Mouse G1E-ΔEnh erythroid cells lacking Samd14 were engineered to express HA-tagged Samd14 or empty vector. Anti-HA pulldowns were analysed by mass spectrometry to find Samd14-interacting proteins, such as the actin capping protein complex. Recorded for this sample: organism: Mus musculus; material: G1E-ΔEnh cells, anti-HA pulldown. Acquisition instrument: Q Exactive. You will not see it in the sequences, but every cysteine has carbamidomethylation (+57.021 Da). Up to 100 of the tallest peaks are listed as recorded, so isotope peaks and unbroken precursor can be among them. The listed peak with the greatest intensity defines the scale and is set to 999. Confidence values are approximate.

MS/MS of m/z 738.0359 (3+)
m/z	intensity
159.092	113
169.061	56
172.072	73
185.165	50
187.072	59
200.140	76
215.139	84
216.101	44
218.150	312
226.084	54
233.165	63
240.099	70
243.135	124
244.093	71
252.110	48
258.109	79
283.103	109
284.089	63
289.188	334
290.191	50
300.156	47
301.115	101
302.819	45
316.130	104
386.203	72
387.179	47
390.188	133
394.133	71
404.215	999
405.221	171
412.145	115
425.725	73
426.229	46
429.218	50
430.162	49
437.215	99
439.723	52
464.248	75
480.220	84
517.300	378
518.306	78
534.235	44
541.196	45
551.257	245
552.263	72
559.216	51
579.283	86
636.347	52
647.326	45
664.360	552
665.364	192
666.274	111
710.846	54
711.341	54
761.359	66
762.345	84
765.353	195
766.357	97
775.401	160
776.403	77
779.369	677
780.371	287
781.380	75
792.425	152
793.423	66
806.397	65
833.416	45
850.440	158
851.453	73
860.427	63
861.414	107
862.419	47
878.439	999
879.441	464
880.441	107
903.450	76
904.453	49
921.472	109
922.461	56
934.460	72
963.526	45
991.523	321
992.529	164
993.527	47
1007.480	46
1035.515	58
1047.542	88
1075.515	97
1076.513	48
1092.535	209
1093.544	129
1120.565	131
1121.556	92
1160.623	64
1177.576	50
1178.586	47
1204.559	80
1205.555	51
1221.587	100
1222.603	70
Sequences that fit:
#1 LGEHNIN(+0.98)VLEGNEQFIDAAK, 95%
Mass error: +2.3 ppm
Neutral mass: 2211.086 Da
Stretches of unproven order: L1-E3, I6-N7, Q14-F15, A19-K20
Peaks accounted for: y4 (404.215), b8 (878.439), b7 (779.369), b8 13C (879.441), y5 (517.300), y3 (289.188), b9 (991.523), y2 (218.150), b7 13C (780.371), b5 (551.257), y10 (1092.535), y4 13C (405.221), b9 13C (992.529), y7-NH3 (775.401), a8 (850.440), y7 (792.425), b7²⁺ (390.188), b10 (1120.565), y10 13C (1093.544), int. LE (243.135), y8 (921.472), int. EGN-H2O (283.103), b8 13C2 (880.441), b8-NH3 (861.414), int. EGN (301.115), y11 (1221.587), b4 (437.215), y10-NH3 (1075.515), b10 13C (1121.556), b7-NH3 (762.345), int. HNIN(+0.98) (480.220), int. LE-CO (215.139), y11-NH3 (1204.559), int. EQ (258.109), y5 13C (518.306), y7-NH3 13C (776.403), y2-H2O (200.140), b7 13C2 (781.380), a8 13C (851.453), int. GN (172.072), y4-H2O (386.203), b5 13C (552.263), int. NE (244.093), int. EQ-H2O (240.099), y11 13C (1222.603), b7-H2O (761.359), y7 13C (793.423), b8-H2O (860.427), int. GE (187.072), y9 (1035.515), int. GE-H2O (169.061), y8 13C (922.461), int. NE-H2O (226.084), b13²⁺ 13C (711.341), b13²⁺ (710.846), b8²⁺ (439.723), y11-NH3 13C (1205.555), y3 13C (290.191), int. EGNE (430.162), y10-NH3 13C (1076.513), int. HN (252.110), b3 (300.156), b9 13C2 (993.527), b8-NH3 13C (862.419), a9 (963.526), int. NE-CO (216.101), b5-NH3 (534.235)